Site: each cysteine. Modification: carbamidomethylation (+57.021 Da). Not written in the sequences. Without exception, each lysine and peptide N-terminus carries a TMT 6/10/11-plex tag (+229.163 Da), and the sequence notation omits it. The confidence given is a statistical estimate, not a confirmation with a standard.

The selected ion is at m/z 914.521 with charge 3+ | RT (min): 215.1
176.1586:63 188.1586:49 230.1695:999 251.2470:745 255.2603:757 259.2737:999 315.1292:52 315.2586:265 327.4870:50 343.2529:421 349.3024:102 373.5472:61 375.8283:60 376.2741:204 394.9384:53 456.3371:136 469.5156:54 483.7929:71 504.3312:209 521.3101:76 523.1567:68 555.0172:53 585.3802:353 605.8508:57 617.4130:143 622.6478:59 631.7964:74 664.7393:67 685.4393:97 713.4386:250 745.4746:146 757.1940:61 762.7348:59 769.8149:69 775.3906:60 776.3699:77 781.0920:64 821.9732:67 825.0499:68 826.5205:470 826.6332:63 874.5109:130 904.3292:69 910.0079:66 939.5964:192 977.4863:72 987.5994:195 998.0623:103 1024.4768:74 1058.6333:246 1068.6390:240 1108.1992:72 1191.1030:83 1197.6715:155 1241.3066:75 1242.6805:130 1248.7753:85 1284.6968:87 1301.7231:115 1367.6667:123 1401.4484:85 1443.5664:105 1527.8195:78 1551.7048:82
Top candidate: ILEQLLEESRNEALEQLQK (confident)
Mods: only the fixed ones
Elemental formula: C114[13C]8H207N29[15N]2O39
Monoisotopic mass: 2740.5377 Da
Share of listed intensity explained: 51%
Bond coverage: 16 of 18
Explained peaks: 230.1695 = intact tag | 826.5205 = b5 | 343.2529 = b1 | 585.3802 = b3 | 315.2586 = a1 | 713.4386 = b4 | 1058.6333 = y7 | 1068.6390 = b7 | 504.3312 = y2 | 376.2741 = y1 | 987.5994 = y6 | 939.5964 = b6 | 1197.6715 = b8 | 745.4746 = y4 | 617.4130 = y3 | 456.3371 = b2 | 874.5109 = y5 | 1301.7231 = y9 | 685.4393 = a4 | 1284.6968 = y9-NH3 | 1527.8195 = y11-NH3 | 521.3101 = y7-NH3++ | 762.7348 = y17+++ | 315.1292 = NEA internal

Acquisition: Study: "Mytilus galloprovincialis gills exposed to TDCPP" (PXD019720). Sample: Mytilus galloprovincialis. Recorded for this sample: run type: fraction series; material: gills; mixed conditions: control, solvent control (acetone) and TDCPP 10 µg/L at 7 and 28 days; extract: high pH reversed-phase peptide fraction; fraction: fraction 5. For digestion, trypsin was used. The data come from LTQ Orbitrap Elite.